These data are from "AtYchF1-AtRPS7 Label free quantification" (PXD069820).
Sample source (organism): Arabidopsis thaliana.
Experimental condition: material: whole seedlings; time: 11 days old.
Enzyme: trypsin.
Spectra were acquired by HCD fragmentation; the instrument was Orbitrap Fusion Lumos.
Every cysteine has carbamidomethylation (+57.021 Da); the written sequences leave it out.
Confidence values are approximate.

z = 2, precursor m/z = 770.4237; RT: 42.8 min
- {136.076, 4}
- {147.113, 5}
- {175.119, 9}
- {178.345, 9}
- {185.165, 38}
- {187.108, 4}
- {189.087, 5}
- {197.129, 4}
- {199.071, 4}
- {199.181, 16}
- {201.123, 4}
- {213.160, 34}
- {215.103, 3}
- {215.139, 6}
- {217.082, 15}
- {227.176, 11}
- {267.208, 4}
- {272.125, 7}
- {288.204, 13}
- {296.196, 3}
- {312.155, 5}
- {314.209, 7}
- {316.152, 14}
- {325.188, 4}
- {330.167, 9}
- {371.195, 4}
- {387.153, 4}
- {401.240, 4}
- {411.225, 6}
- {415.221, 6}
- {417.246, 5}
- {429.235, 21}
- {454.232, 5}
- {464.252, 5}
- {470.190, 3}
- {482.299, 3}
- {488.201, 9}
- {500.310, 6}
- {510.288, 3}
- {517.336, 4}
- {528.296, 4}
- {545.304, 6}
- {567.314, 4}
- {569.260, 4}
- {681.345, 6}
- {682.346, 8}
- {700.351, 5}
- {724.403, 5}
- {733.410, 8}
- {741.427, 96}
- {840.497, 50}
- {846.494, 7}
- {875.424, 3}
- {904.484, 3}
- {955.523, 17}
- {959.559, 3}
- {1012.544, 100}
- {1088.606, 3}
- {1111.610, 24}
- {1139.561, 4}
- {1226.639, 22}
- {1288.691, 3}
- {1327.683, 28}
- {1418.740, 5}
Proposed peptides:
* VLTDVGDVPVQEIR: very strong
Modified residues: none
Monoisotopic mass: 1538.8304 Da
Explained intensity: 81%
Bond coverage: 11 of 13
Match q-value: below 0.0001
Protein: Arginase 1, mitochondrial (ARGAH1, P46637)
Residues: 113-126
Species: Arabidopsis thaliana
Residues whose order the peaks leave open: V1-L2, P9-V10
Marked peaks:
  175.119 y1
  185.165 a2
  187.108 int(DV-CO)
  189.087 int(TD-CO)
  197.129 int(VP)
  199.071 int(TD-H2O)
  213.160 b2
  215.103 int(DV)
  215.139 int(LT)
  217.082 int(TD)
  272.125 int(DVG)
  288.204 y2
  296.196 b3-H2O
  312.155 int(DVP)
  314.209 b3
  316.152 int(TDV)
  325.188 int(PVQ)
  330.167 int(LTD)
  371.195 int(QEI)
  387.153 int(DVGD)
  401.240 a4
  411.225 b4-H2O
  417.246 y3
  429.235 b4
  454.232 int(PVQE)
  510.288 b5-H2O
  545.304 y4
  567.314 b6-H2O
  682.346 b7-H2O
  700.351 b7
  724.403 y6-NH3
  741.427 y6
  840.497 y7
  955.523 y8
  1012.544 y9
  1111.610 y10
  1226.639 y11
  1327.683 y12
Apparently also in the isolation window: ASSEETSSIDTNELITDLKEK [z=3] - y1 147.113, y4 517.336, y6 733.410, y7 846.494, y12 1418.740